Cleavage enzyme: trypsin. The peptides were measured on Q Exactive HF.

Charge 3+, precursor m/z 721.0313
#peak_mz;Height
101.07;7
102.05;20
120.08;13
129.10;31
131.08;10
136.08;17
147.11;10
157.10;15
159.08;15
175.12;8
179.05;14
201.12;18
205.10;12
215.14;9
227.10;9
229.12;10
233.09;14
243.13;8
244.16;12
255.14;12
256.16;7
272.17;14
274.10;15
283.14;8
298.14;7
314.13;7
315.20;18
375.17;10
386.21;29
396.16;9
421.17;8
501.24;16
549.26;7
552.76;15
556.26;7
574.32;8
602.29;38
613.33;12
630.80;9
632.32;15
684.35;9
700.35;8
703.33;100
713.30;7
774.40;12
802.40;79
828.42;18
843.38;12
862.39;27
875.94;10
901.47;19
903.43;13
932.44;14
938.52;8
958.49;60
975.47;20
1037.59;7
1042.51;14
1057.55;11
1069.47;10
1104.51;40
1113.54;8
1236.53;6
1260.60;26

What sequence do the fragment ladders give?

The uncharged mass of the precursor at m/z 721.0313 (3+) is 2160.072 Da.

Reading the y ions from the C-terminus, with water plus a proton (19.018) as the start:
y1 175.12: +156.10 = R
y2 272.17: +97.05 = P
y3 386.21: +114.04 = N
y4 501.24: +115.03 = D
y5 602.29: +101.05 = T
y6 703.33: +101.04 = T
y7 802.40: +99.07 = V
y8 901.47: +99.07 = V
y9 958.49: +57.02 = G
y10 1057.55: +99.06 = V
Last y ion to whole peptide (MH+): 1103.53 = an unresolved gap

For the b series, read from the N-terminus and start from a proton (1.007):
b2 159.08: +158.07 = a gap consistent with A + S, or G + T
b3 274.10: +115.02 = D
b4 421.17: +147.07 = F
b5 549.26: +128.09 = K
b(n) 862.39: +313.13 = an unresolved gap
b(n) 975.47: +113.08 = L/I
b(n) 1104.51: +129.04 = E
b(n) 1260.60: +156.09 = a gap consistent with R, or G + V

These steps get as far as (158.07 Da)DFK(313.13 Da)LEVGVVTTDNPR, leaving the gaps open. L = Leu or Ile.

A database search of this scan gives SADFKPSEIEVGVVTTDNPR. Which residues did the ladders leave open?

SA accounts for the 158.07 gap (calc. 158.069).
PSE accounts for the 313.13 gap (calc. 313.127).
The whole peptide comes to 2160.070 Da, against 2160.072 measured.

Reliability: 0.99
Peak annotations:
ion	m/z
y6	703.33
y7	802.40
y9	958.49
b10	1104.51
y5	602.29
int(VG-CO)	129.10
y3	386.21
b8	862.39
b12	1260.60
b9	975.47
imm E	102.05
y8	901.47
int(VT)	201.12
y4	501.24
b3	274.10
b10++	552.76
b2	159.08
int(VG)	157.10
y2	272.17
imm F	120.08
y2-NH3	255.14
y10	1057.55
int(EV)	229.12
a2	131.08
int(EI-CO)	215.14
b12++	630.80
b4	421.17
y1	175.12
int(EI)	243.13
int(PSEIE)	556.26
int(PSE)	314.13
b5	549.26
int(VGV)	256.16